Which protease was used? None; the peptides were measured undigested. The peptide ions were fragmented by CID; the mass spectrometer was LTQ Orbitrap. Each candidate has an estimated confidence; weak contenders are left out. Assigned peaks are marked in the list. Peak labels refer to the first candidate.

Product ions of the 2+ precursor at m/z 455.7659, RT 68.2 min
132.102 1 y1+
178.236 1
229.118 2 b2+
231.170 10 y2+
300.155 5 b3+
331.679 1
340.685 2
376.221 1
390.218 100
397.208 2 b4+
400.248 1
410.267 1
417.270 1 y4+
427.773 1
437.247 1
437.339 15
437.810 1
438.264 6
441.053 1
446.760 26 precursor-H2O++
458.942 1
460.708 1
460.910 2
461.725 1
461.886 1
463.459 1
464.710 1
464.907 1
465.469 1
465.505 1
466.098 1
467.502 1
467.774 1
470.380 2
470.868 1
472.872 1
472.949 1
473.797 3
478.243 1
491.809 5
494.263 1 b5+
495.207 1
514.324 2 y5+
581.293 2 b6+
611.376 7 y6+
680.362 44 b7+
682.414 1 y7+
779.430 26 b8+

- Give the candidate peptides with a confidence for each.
  1) VEAPPSVVL, 0.99

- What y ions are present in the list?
  y1, y2, y4, y5, y6 and y7.

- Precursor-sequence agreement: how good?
  The error is +0.1 ppm, given a calculated m/z of 455.7658.

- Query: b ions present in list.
  b2, b3, b4, b5, b6, b7 and b8.